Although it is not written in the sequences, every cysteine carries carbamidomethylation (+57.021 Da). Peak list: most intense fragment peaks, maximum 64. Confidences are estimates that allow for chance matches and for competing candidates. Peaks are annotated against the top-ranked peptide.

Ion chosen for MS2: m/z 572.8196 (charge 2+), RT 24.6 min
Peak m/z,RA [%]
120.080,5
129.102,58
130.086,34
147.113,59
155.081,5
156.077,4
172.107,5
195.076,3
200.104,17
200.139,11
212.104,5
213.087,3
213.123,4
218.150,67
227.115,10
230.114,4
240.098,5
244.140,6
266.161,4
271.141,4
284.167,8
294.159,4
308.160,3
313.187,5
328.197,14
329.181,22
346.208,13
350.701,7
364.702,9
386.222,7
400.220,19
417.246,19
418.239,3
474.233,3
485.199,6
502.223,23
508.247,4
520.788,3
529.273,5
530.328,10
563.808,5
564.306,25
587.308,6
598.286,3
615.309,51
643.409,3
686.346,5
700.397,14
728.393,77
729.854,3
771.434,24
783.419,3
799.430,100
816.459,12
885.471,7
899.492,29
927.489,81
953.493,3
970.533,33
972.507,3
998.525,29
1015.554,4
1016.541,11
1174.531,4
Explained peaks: 147.113 y(1), 218.150 y(2), 346.208 y(3), 417.246 y(4), 530.328 y(5), 643.409 y(6), 244.140 b(2), 502.223 b(4), 615.309 b(5), 308.160 b(5)^2, 728.393 b(6), 364.702 b(6)^2, 799.430 b(7), 400.220 b(7)^2, 927.489 b(8), 998.525 b(9), 129.102 y(1)-H2O, 130.086 y(1)-NH3, 200.139 y(2)-H2O, 328.197 y(3)-H2O, 329.181 y(3)-NH3, 520.788 y(9)-NH3^2, 227.115 b(2)-NH3, 485.199 b(4)-NH3, 598.286 b(5)-NH3, 474.233 a(4), 700.397 a(6), 771.434 a(7), 899.492 a(8), 970.533 a(9), 563.808 precursor-H2O^2, 564.306 precursor-NH3^2, 172.107 int. AQ-CO, 200.104 int. AQ, 271.141 int. AQA, 313.187 int. LAQ
Matches: {"SREEILAQAK": "99%"}
Modified residues: none
Chemical formula: C48H85N15O17
Theoretical neutral mass: 1143.6248 Da
Error: -0.1 ppm
Intensity explained: 86%

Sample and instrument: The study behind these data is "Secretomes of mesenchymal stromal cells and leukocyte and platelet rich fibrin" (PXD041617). Organism: Homo sapiens. Sample details: material: L-PRF conditioned medium; extract: conditioned medium, 3 kDa ultrafiltration. Digestion: trypsin. Data were collected with HCD fragmentation on LTQ Orbitrap Elite.